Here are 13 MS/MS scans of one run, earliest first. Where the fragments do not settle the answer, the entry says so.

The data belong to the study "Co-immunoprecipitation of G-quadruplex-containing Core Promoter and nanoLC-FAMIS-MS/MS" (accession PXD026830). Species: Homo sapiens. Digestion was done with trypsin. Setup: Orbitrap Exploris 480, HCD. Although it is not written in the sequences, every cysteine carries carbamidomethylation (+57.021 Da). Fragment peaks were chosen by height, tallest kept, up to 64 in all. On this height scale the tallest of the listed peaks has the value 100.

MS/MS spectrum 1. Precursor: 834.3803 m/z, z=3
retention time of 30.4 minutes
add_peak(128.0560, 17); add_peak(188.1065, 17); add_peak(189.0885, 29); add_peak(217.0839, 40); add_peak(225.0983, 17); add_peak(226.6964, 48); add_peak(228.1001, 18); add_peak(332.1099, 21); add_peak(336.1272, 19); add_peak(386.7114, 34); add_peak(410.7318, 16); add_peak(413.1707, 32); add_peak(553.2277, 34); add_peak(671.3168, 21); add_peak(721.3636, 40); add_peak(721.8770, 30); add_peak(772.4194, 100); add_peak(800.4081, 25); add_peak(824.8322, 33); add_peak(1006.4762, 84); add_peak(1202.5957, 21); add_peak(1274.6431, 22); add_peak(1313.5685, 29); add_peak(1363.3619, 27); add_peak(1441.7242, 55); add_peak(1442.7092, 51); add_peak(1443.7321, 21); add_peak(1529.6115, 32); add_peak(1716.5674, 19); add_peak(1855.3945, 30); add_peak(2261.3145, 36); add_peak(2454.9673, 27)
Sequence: SEDGTPAEDGTPAATGGSQPPSMGRK (confidence 90%)
Calculated monoisotopic mass: 2500.1136 Da
Share of listed intensity explained: 46%
Protein: Myb-binding protein 1A (MYBBP1A, Q9BQG0)
Protein positions: 1186-1211
Observed mass: 2500.119 Da
Identified fragments: 772.42 [y7]; 1006.48 [y21++]; 1441.72 [y15]; 217.08 [b2]; 721.36 [y15++]; 386.71 [y7++]; 413.17 [int. PAED]; 189.09 [a2]; 800.41 [y17++]; 1202.60 [y12]; 332.11 [b3]

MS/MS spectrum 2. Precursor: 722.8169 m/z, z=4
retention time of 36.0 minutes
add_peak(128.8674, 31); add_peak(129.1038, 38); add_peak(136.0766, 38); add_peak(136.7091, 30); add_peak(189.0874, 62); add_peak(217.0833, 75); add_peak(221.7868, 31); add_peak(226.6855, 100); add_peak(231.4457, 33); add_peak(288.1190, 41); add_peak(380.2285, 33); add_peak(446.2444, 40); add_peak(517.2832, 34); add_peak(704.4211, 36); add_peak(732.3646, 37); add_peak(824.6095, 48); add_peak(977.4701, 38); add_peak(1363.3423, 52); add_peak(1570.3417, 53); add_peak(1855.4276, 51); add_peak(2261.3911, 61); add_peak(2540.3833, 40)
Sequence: SEAAAPHTDAGGGLSSDEEEGTSSQAEAAR (confidence 60%)
Observed mass: 2887.238 Da
Identified fragments: 217.08 [b2]; 189.09 [a2]; 288.12 [b3]; 446.24 [y4]; 977.47 [y10]; 732.36 [y7]; 517.28 [y5]

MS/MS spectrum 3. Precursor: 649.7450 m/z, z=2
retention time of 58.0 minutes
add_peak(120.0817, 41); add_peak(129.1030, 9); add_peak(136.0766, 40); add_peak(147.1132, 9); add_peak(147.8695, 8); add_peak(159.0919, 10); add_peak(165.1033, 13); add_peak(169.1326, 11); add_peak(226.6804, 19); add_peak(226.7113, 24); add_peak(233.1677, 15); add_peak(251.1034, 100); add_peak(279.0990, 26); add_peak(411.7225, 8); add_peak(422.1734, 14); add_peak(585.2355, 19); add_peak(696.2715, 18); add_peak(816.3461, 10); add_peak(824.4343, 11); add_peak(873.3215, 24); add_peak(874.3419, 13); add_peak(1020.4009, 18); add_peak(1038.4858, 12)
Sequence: DYFCQYCDK (confidence 99%)
Calculated monoisotopic mass: 1297.4744 Da
Share of listed intensity explained: 67%
Protein: PR domain zinc finger protein 10 (PRDM10, Q9NQV6)
Protein positions: 771-779
Observed mass: 1297.475 Da
Identified fragments: 251.10 [a2]; 120.08 [imm. F]; 136.08 [imm. Y]; 279.10 [b2]; 873.32 [y6]; 585.24 [y4]; 1020.40 [y7]; 696.27 [y5-NH3]; 422.17 [y3]; 147.11 [y1]; 129.10 [y1-H2O]

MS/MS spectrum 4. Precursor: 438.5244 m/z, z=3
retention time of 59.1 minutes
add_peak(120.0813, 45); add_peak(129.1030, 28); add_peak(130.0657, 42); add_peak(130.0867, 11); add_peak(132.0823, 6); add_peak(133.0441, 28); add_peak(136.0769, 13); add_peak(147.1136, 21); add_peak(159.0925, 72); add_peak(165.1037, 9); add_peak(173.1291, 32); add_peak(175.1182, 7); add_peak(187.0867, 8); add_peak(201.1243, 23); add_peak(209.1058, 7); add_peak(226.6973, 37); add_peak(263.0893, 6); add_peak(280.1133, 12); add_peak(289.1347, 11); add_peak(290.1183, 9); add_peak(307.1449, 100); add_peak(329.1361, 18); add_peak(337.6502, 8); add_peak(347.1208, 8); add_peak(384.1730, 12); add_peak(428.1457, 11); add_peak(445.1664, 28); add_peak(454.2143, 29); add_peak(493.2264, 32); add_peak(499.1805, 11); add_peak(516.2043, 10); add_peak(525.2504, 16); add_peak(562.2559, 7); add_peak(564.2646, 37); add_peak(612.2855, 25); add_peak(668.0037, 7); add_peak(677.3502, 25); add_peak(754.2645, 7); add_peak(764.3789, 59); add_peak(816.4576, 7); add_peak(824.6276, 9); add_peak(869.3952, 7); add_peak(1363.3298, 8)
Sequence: CFHAWSAFCK (confidence 99%)
Calculated monoisotopic mass: 1312.5481 Da
Share of listed intensity explained: 50%
Protein: Protein flightless-1 homolog (FLII, Q13045)
Protein positions: 1257-1266
Observed mass: 1312.551 Da
Identified fragments: 307.14 [y2]; 159.09 [imm. W]; 120.08 [imm. F]; 454.21 [y3]; 133.04 [a1]; 445.17 [b3]; 129.10 [y1-H2O]; 612.29 [y5]; 147.11 [y1]; 525.25 [y4]; 280.11 [a2]; 289.13 [y2-H2O]; 130.09 [y1-NH3]; 516.20 [b4]; 290.12 [y2-NH3]; 209.11 [int. HA]; 869.40 [y7]
Likely also present: ISIAWCK, 2+, precursor 439.23. Ions: 201.12 [b2]; 493.23 [y3]; 564.26 [y4]; 677.35 [y5]; 764.38 [y6]

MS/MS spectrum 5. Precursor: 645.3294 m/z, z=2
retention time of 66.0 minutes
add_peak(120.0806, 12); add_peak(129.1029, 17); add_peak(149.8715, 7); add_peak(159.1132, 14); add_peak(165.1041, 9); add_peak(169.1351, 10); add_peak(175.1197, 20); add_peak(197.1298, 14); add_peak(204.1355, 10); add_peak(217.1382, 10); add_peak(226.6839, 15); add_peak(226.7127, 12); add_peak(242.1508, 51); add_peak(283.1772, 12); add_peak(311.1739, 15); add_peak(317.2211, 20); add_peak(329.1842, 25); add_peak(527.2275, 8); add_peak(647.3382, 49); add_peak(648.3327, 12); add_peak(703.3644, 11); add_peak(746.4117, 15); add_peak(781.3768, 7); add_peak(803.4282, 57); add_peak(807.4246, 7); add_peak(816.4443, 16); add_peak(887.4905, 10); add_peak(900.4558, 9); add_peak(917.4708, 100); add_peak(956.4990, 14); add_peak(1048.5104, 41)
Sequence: GALMNGVTEIER (confidence 99%)
Calculated monoisotopic mass: 1288.6445 Da
Share of listed intensity explained: 54%
Protein: 5'-3' DNA helicase ZGRF1 (ZGRF1, Q86YA3)
Protein positions: 1894-1905
Observed mass: 1288.644 Da
Identified fragments: 917.47 [y8]; 803.43 [y7]; 242.15 [b3]; 647.34 [y5]; 1048.51 [y9]; 175.12 [y1]; 746.41 [y6]; 527.23 [b6-NH3]

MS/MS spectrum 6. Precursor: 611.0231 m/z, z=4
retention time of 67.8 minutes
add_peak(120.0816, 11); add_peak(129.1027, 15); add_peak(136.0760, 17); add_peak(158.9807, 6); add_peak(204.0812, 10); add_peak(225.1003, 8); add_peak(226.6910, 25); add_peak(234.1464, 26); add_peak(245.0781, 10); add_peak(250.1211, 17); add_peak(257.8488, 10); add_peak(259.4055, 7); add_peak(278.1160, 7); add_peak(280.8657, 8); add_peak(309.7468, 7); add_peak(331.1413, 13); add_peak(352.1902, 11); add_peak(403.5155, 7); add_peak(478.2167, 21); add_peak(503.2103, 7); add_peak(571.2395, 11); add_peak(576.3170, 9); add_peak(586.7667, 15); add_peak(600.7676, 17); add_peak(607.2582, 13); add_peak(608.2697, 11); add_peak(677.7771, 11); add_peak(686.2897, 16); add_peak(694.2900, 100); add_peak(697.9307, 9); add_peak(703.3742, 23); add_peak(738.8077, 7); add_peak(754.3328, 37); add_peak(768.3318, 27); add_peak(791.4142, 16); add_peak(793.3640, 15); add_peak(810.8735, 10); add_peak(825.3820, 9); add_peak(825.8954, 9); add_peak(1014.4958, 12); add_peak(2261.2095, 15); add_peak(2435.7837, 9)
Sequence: NYSHQVGNYHMGFLVSEDESK (confidence 90%)
Calculated monoisotopic mass: 2440.0754 Da
Share of listed intensity explained: 50%
Protein: DNA mismatch repair protein Msh3 (MSH3, P20585)
Protein positions: 1020-1040
Observed mass: 2440.063 Da
Identified fragments: 694.29 [y6]; 768.33 [b13++]; 234.15 [y2]; 478.22 [y4]; 136.08 [imm. Y]; 600.77 [b10++]; 250.12 [a2]; 686.29 [b12-NH3++]; 793.36 [y7]; 129.10 [y1-H2O]; 607.26 [y5]; 120.08 [imm. F]; 245.08 [int. ED]; 225.10 [int. SH]; 278.12 [b2]

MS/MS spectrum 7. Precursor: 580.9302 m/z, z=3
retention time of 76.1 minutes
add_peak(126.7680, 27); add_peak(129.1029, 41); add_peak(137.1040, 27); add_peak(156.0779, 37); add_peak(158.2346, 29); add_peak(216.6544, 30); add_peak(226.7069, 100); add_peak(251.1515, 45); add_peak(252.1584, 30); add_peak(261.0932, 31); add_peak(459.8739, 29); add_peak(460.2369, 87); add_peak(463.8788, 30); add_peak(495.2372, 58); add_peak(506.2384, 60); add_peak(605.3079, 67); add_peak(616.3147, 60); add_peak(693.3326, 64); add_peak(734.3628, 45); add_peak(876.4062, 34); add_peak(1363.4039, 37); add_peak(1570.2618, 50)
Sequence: KQMEVMEMEVMEAR (confidence 90%)
Calculated monoisotopic mass: 1739.7715 Da
Share of listed intensity explained: 26%
Protein: Unconventional myosin-XVIIIa (MYO18A, Q92614)
Protein positions: 1338-1351
Observed mass: 1739.769 Da
Identified fragments: 605.31 [y5]; 506.24 [y4]; 616.31 [b5]; 734.36 [y6]; 876.41 [b7]

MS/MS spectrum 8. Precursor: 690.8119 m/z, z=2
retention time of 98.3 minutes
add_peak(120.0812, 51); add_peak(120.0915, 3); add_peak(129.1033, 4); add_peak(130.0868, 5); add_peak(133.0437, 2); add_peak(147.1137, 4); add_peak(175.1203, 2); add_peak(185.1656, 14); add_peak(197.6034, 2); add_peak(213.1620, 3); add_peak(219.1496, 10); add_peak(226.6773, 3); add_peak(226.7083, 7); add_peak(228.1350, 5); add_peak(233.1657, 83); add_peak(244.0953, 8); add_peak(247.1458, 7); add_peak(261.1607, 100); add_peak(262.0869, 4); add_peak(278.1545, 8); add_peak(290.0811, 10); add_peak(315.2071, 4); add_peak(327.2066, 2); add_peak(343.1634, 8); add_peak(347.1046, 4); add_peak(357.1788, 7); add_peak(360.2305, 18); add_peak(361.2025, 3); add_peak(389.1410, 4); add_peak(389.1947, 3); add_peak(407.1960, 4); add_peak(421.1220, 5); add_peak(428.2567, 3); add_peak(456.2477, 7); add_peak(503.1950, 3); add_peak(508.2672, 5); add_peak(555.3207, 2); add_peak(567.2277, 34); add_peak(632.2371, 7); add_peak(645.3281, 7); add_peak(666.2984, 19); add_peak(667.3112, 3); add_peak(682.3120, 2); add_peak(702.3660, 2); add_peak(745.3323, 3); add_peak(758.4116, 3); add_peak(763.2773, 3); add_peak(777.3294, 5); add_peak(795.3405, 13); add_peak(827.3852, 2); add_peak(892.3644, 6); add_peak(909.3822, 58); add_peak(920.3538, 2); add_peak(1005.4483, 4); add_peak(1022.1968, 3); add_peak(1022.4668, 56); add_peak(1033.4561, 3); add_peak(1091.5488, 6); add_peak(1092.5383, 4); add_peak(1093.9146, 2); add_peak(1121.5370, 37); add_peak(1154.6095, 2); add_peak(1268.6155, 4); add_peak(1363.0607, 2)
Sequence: CEGFELHFWR (confidence 90%)
Calculated monoisotopic mass: 1379.6081 Da
Share of listed intensity explained: 14%
Protein: Testin (TES, Q9UGI8)
Protein positions: 29-38
Observed mass: 1379.609 Da
Identified fragments: 120.08 [imm. F]; 290.08 [b2]; 645.33 [y4]; 1091.55 [y8]; 508.27 [y3]; 347.10 [b3]; 262.09 [a2]; 758.41 [y5]; 361.20 [y2]; 133.04 [a1]; 175.12 [y1]; 682.31 [parent-NH3++]
Likely also present: LFVINEVCEMK, 2+, precursor 691.35. Ions: 147.11 [y1]; 261.16 [b2]; 278.15 [y2]; 360.23 [b3]; 407.20 [y3]; 567.23 [y4]; 666.30 [y5]; 795.34 [y6]; 909.38 [y7]; 1022.47 [y8]; 1121.54 [y9]; 1268.62 [y10]

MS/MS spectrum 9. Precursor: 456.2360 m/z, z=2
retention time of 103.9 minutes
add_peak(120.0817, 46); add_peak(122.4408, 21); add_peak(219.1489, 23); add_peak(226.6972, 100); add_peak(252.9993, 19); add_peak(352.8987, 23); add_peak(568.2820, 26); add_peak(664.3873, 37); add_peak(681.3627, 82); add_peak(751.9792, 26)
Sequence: MVNEYKK (confidence 60%)
Observed mass: 910.457 Da
Identified fragments: 681.36 [y5]

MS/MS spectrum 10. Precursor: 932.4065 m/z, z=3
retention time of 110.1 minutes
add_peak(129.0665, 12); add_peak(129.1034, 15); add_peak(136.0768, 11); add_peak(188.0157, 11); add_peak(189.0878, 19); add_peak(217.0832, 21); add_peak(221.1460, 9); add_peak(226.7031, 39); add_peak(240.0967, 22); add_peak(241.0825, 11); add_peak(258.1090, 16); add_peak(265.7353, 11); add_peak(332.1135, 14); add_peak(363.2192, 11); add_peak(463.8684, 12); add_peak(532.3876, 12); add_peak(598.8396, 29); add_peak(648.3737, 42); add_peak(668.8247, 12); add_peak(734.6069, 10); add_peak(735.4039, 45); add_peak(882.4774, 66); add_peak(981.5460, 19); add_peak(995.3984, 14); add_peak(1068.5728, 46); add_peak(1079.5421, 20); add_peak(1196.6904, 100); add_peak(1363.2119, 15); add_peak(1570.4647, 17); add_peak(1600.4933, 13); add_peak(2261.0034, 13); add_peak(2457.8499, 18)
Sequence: SEDDSAKFDSNEEDSASVFSPSFGLK (confidence 90%)
Calculated monoisotopic mass: 2794.2093 Da
Share of listed intensity explained: 42%
Protein: DNA topoisomerase 2-beta (TOP2B, Q02880)
Protein positions: 1457-1482
Observed mass: 2794.198 Da
Identified fragments: 882.48 [y8]; 1068.57 [y10]; 735.40 [y7]; 648.37 [y6]; 217.08 [b2]; 981.55 [y9]; 189.09 [a2]; 129.10 [y1-H2O]; 332.11 [b3]; 995.40 [b9]

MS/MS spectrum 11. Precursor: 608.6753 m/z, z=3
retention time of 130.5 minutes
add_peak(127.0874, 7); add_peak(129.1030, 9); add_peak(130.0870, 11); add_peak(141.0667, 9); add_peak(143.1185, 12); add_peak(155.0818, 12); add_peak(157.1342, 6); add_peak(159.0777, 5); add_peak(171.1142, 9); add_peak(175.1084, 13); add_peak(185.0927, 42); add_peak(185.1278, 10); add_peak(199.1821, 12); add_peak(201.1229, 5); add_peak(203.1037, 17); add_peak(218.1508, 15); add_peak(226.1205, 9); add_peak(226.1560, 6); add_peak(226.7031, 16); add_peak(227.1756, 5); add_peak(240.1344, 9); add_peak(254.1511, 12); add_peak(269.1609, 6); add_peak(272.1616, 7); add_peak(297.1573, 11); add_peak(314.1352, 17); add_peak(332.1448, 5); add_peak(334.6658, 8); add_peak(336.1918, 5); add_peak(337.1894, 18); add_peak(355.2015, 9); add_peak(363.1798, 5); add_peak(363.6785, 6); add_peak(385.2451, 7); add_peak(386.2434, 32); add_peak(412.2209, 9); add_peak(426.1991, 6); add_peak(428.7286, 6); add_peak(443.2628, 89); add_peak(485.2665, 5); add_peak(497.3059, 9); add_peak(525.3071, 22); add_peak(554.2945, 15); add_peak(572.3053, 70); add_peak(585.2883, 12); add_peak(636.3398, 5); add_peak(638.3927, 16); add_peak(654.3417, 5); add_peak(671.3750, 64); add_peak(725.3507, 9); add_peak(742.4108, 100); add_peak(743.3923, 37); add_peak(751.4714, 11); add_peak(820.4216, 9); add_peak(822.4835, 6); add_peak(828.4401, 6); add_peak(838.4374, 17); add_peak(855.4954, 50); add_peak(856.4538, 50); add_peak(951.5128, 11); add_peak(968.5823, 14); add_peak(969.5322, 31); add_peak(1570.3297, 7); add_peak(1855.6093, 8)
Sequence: TTEPGVTGLLLAVEGPAAK (confidence 99%)
Calculated monoisotopic mass: 1823.0040 Da
Share of listed intensity explained: 82%
Protein: Protein RRP5 homolog (PDCD11, Q14690)
Protein positions: 982-1000
Observed mass: 1823.004 Da
Identified fragments: 742.41 [y8]; 443.26 [y5]; 572.31 [y6]; 671.38 [y7]; 856.45 [b9]; 855.50 [y9]; 185.09 [b2-H2O]; 386.24 [y4]; 969.53 [b10]; 525.31 [int. PGVTGL]; 203.10 [b2]; 314.14 [b3-H2O]; 838.44 [b9-H2O]; 218.15 [y2]; 554.29 [y6-H2O]; 968.58 [y10]; 175.11 [a2]; 155.08 [int. PG]; 199.18 [int. LL-CO]; 585.29 [b6]; 254.15 [int. PGV]; 143.12 [int. GL-CO]; 297.16 [int. GPAA]; 951.51 [b10-H2O]; 130.09 [y1-NH3]; 185.13 [int. LA]; 141.07 [int. TG-H2O]; 725.35 [b8-H2O]; 226.12 [int. GPA]; 171.11 [int. GL]; 412.22 [int. PGVTG]; 129.10 [y1-H2O]; 240.13 [int. PAA]; 355.20 [int. PGVT]; 385.25 [int. TGLL]; 272.16 [y3-NH3]; 127.09 [int. PG-CO]; 157.13 [int. LA-CO]; 654.34 [y7-NH3]; 336.19 [y7++]; 332.14 [b3]; 227.18 [int. LL]; 159.08 [int. TG]; 201.12 [y2-NH3]

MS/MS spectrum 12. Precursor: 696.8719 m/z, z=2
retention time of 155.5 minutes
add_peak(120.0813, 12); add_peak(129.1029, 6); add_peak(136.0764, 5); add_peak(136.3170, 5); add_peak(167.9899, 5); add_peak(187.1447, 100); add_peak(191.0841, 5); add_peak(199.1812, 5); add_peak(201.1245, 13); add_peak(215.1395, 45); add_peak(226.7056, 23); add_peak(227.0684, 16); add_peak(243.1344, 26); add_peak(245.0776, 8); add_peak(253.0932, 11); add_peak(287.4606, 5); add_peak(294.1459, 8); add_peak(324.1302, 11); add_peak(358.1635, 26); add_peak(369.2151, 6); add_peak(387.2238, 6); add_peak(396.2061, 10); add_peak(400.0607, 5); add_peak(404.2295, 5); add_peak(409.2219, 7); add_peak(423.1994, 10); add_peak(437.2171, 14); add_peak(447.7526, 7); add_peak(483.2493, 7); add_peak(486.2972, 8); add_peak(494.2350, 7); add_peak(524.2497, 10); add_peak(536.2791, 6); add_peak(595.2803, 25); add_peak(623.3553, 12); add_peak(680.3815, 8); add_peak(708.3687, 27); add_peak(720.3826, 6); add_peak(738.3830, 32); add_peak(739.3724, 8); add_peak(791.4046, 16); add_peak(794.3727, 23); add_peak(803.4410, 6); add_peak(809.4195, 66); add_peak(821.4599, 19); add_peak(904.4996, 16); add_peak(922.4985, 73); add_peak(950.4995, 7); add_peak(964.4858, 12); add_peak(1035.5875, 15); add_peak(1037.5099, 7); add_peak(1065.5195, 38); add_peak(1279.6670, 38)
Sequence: LEDIPAFFELAK (confidence 90%)
Calculated monoisotopic mass: 1391.7337 Da
Share of listed intensity explained: 30%
Protein: Tetratricopeptide repeat protein 21A (TTC21A, Q8NDW8)
Protein positions: 1007-1018
Observed mass: 1391.729 Da
Identified fragments: 922.50 [y8]; 215.14 [a2]; 1279.67 [y11]; 358.16 [b3]; 243.13 [b2]; 904.50 [y8-H2O]; 1035.59 [y9]; 201.12 [y2-NH3]; 120.08 [imm. F]; 129.10 [y1-H2O]; 404.23 [y7-H2O++]

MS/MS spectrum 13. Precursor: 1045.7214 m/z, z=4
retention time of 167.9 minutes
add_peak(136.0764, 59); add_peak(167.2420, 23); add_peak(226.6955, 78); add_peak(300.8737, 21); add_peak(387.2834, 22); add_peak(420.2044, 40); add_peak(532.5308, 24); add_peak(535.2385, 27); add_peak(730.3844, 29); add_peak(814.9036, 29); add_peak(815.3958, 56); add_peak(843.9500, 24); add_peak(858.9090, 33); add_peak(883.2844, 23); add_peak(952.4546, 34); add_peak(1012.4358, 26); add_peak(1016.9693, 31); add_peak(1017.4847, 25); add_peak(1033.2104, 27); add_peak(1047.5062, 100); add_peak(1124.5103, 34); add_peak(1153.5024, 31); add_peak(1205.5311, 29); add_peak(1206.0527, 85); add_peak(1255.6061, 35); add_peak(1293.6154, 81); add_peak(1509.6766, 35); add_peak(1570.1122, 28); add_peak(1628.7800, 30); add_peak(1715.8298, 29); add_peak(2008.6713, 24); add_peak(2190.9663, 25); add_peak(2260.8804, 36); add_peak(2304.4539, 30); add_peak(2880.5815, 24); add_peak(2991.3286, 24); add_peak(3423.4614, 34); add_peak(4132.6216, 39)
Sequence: NNKPLYSFEDNADYVYDVMWSPTHPALFACVDGMGR (confidence 90%)
Calculated monoisotopic mass: 4178.8601 Da
Share of listed intensity explained: 30%
Protein: Cytoplasmic dynein 1 intermediate chain 2 (DYNC1I2, Q13409)
Protein positions: 513-548
Observed mass: 4178.856 Da
Identified fragments: 1293.62 [y12]; 136.08 [imm. Y]; 420.20 [y4]; 1016.97 [y18++]; 1628.78 [y15]; 730.38 [b6]; 1205.53 [y21++]; 814.90 [y15++]; 1715.83 [y16]; 535.24 [y5]; 1012.44 [y9]